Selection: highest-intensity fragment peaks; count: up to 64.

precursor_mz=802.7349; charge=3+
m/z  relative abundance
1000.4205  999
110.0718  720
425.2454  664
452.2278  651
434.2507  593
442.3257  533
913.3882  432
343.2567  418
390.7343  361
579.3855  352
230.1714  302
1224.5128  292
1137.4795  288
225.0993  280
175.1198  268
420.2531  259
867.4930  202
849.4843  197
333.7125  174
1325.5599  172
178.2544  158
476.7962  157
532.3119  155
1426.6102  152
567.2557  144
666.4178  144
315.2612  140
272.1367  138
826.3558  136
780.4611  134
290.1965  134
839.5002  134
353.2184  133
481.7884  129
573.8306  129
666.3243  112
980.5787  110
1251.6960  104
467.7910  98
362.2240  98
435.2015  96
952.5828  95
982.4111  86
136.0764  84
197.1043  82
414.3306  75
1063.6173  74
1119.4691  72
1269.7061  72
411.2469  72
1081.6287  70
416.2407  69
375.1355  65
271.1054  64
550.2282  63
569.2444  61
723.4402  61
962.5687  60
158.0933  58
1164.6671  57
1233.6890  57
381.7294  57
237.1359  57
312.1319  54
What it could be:
1. [+229.1629]-LVHSGGSITTSHSSC[+57.0215]VDYNR (secure, 99%)
Chemical formula: C97[13C]4H161N30[15N]O35S; Mass error: +9.6 ppm; Backbone bonds with an ion: 18 of 19; Source protein: Aspartyl/glutamyl-tRNA(Asn/Gln) amidotransferase subunit B (gatB, B8FXM2); Location: 131-150; Taxon: Desulfitobacterium hafniense; Order taken from the database: Y18-N19
Fragment ions:
- 110.0718: H immonium
- 136.0764: Y immonium
- 158.0933: y1-NH3
- 175.1198: y1
- 197.1043: internal HS-CO
- 225.0993: internal HS
- 230.1714: cleaved tag
- 237.1359: internal VH
- 272.1367: y2-NH3
- 290.1965: b3^2
- 312.1319: internal SHS
- 315.2612: a1
- 333.7125: b4^2
- 343.2567: b1
- 353.2184: b5-H2O^2
- 362.2240: b5^2
- 375.1355: internal C[+57.0215]VD
- 381.7294: b6-H2O^2
- 390.7343: b6^2
- 414.3306: a2
- 425.2454: b7-H2O^2
- 434.2507: b7^2
- 435.2015: y3-NH3
- 442.3257: b2
- 452.2278: y3
- 481.7884: b8-H2O^2
- 532.3119: b9-H2O^2
- 550.2282: y4-NH3
- 567.2557: y4
- 569.2444: y9^2
- 579.3855: b3
- 666.3243: y5
- 666.4178: b4
- 723.4402: b5
- 780.4611: b6
- 826.3558: y6
- 839.5002: a7
- 849.4843: b7-H2O
- 867.4930: b7
- 913.3882: y7
- 952.5828: a8
- 962.5687: b8-H2O
- 980.5787: b8
- 982.4111: y8-H2O
- 1000.4205: y8
- 1063.6173: b9-H2O
- 1081.6287: b9
- 1119.4691: y9-H2O
- 1137.4795: y9
- 1164.6671: b10-H2O
- 1224.5128: y10
- 1251.6960: b11-H2O
- 1269.7061: b11
- 1325.5599: y11
- 1426.6102: y12

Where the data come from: Biological source: Desulfitobacterium hafniense DCB-2. Sample conditions: strain: DCB-2; material: cells; extract: OFF-Gel peptide fraction; fraction: 10. Proteins were proteolysed with trypsin. MS2 spectra: HCD, acquired on Orbitrap Fusion Lumos.